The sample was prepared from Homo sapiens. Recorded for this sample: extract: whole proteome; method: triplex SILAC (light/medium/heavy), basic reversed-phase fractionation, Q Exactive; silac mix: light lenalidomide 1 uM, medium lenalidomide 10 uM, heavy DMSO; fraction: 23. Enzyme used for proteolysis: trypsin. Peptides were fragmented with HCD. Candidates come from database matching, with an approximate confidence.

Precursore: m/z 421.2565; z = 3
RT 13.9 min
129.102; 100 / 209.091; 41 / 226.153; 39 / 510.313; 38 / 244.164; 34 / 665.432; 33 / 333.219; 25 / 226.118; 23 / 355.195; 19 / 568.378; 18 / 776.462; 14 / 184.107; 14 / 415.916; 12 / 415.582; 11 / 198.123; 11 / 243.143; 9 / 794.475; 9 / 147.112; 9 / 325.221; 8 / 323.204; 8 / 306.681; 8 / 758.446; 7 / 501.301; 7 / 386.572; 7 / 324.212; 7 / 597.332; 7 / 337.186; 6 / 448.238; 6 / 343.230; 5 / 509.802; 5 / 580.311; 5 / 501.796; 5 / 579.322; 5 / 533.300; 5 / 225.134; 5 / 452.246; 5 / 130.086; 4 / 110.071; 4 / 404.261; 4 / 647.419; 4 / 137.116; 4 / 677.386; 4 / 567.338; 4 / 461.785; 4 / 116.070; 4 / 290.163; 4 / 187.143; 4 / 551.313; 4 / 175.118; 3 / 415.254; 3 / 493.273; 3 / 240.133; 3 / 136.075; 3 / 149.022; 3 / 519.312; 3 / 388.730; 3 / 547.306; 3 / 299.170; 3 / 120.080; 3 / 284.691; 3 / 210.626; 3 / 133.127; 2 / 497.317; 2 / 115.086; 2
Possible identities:
* NKPKEPPKVPK | 99%
Molecular formula: C58H100N16O15
Explained intensity: 73%
Cleavages seen: 8 of 10
Protein's organism: Homo sapiens
Precursor neutral mass: 1260.748 Da
Stretches of unproven order: N1-K2, P7-K8
Annotation:
129.102; 100 y1-H2O / 209.091; 41 ? / 226.153; 39 y2-H2O / 510.313; 38 y9++ / 244.164; 34 y2 / 665.432; 33 y6 / 333.219; 25 y6++ / 226.118; 23 b2-NH3 / 355.195; 19 int PKE / 568.378; 18 y5 / 776.462; 14 y7-H2O / 184.107; 14 ? / 415.916; 12 prec-NH3+++ iso1 / 415.582; 11 prec-NH3+++ / 198.123; 11 ? / 243.143; 9 b2 / 794.475; 9 y7 / 147.112; 9 y1 / 325.221; 8 y3-H2O / 323.204; 8 int PPK / 306.681; 8 ? / 758.446; 7 ? / 501.301; 7 ? / 386.572; 7 ? / 324.212; 7 ? / 597.332; 7 b5 / 337.186; 6 int PKE-H2O / 448.238; 6 ? / 343.230; 5 y3 / 509.802; 5 b9++ / 580.311; 5 b5-NH3 / 501.796; 5 y9-NH3++ / 579.322; 5 b5-H2O / 533.300; 5 ? / 225.134; 5 b2-H2O / 452.246; 5 int PKEP / 130.086; 4 y1-NH3 / 110.071; 4 ? / 404.261; 4 ? / 647.419; 4 ? / 137.116; 4 ? / 677.386; 4 ? / 567.338; 4 ? / 461.785; 4 y8++ / 116.070; 4 ? / 290.163; 4 b5-H2O++ / 187.143; 4 ? / 551.313; 4 ? / 175.118; 3 ? / 415.254; 3 prec-H2O+++ / 493.273; 3 ? / 240.133; 3 ? / 136.075; 3 ? / 149.022; 3 ? / 519.312; 3 ? / 388.730; 3 y7-H2O++ / 547.306; 3 ? / 299.170; 3 b5++ / 120.080; 3 ? / 284.691; 3 y5++ / 210.626; 3 ? / 133.127; 2 ? / 497.317; 2 ? / 115.086; 2 ?